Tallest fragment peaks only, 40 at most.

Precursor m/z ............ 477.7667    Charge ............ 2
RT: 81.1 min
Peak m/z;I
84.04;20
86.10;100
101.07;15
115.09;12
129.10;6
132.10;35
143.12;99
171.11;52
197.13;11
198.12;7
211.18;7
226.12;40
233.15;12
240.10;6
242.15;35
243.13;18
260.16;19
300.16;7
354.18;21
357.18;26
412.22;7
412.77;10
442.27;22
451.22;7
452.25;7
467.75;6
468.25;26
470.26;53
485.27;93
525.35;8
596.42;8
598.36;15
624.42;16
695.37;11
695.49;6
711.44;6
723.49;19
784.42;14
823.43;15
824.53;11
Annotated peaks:
| m/z | ion |
|---|---|
| 132.10 | y1 |
| 260.16 | y2 |
| 485.27 | y4 |
| 598.36 | y5 |
| 784.42 | y7 |
| 171.11 | b2 |
| 242.15 | b3 |
| 357.18 | b4 |
| 470.26 | b5 |
| 695.37 | b7 |
| 823.43 | b8 |
| 243.13 | y2-NH3 |
| 468.25 | y4-NH3 |
| 452.25 | b5-H2O |
| 143.12 | a2 |
| 442.27 | a5 |
| 198.12 | int. PQ-CO |
| 226.12 | int. PQ |
| 300.16 | int. LAD |
| 354.18 | int. PQQ |
| 84.04 | imm(Q-NH3) |
| 86.10 | imm(L/I) |
| 101.07 | imm(Q) |
Ranking:
#1 GLADLPQQL	99%
PTMs: none | Calculated mass: 953.5182 Da | Share of listed intensity explained: 82% | Bond coverage: 6 of 8 | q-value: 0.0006 | Protein: Glutamate-rich WD repeat-containing protein 1 (GRWD1, Q9BQ67) | Residues: 399-407

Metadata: Derived from Homo sapiens. The sample: run type: fraction series; strain: SK-N-MC expressing HLA-A*02:01; material: cells; health: Ewing sarcoma; treatment: interferon gamma; dose: 100 IU/mL; time: 24 h; extract: HLA class I peptides (bb7.2 immunoprecipitation); fraction: 1. Protease digestion: not performed. Fragmentation by HCD; spectra measured on Orbitrap Fusion.